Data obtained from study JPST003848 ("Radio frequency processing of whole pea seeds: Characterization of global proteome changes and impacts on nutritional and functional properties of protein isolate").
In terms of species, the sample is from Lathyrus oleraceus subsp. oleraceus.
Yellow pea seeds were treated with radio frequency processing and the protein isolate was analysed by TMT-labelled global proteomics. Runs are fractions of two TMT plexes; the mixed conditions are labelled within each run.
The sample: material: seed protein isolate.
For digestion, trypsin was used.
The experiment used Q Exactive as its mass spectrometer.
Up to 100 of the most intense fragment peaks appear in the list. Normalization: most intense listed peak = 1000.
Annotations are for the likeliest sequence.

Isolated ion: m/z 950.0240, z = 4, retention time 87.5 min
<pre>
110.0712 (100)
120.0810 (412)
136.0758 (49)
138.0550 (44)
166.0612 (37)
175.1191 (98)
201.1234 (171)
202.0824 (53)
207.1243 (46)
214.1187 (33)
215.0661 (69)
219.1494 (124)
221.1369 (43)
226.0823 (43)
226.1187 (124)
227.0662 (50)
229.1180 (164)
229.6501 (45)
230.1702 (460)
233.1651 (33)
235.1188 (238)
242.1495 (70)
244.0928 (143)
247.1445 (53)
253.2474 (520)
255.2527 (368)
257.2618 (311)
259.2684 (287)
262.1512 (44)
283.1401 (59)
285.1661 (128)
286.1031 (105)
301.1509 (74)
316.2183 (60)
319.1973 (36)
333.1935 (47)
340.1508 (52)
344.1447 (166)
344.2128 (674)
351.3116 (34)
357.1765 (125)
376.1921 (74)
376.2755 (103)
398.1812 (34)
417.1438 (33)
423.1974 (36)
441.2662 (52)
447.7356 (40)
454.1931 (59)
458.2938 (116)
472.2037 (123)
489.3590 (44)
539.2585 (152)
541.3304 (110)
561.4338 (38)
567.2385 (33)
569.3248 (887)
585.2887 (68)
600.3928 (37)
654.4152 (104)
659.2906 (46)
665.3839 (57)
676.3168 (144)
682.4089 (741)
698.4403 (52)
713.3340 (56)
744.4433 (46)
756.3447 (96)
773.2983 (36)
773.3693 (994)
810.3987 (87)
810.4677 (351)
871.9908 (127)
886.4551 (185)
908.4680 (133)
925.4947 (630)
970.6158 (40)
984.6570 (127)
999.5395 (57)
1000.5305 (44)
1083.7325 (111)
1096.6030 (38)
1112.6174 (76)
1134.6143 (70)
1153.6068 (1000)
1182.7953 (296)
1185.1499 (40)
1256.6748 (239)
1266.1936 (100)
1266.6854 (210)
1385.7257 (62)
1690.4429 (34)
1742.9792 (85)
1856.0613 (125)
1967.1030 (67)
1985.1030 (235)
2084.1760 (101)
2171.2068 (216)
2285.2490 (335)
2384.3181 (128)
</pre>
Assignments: 110.07 H immonium, 120.08 F immonium, 136.08 Y immonium, 175.12 y1, 201.12 int SL, 202.08 int NS, 207.12 int PH-CO, 214.12 int VN, 219.15 int FV-CO, 226.12 int PQ, 229.12 int DL, 230.17 intact tag, 235.12 int PH, 242.15 int QL, 244.09 int QD, 247.14 int FV, 262.15 y2, 283.14 int VNS-H2O, 301.15 int VNS, 316.22 a1, 344.14 int DLD, 344.21 b1, 357.18 int LQD, 376.19 y3, 398.18 int PHY, 441.27 b2, 472.20 int QDLD, 539.26 y4, 541.33 a3, 569.32 b3, 600.39 int EIK(tmt), 654.42 a4, 659.29 y5-NH3, 665.38 b4-NH3, 676.32 y5, 682.41 b4, 756.34 y6-NH3, 773.37 y6, 810.47 b5, 871.99 y13++, 886.46 y7, 908.47 b6-NH3, 925.49 b6, 999.54 y8, 1112.62 y9, 1134.61 y18-NH3++, 1153.61 b8, 1256.67 y11, 1266.19 y20++, 1266.69 b9, 1385.73 y12, 1742.98 y13, 1856.06 y14, 1967.10 y15-H2O, 1985.10 y15, 2084.18 y16, 2171.21 y17, 2285.25 y18, 2384.32 y19
Candidates, best first:
1) (tmt)-NPQLQDLDIFVNSVEIK(tmt)EGSLLLPHYNSR 0.50
2) (tmt)-NPQLQDLDIFVNSVEIK(tmt)EGSILLPHYNSR 0.50
Mass alone cannot separate the I and L versions.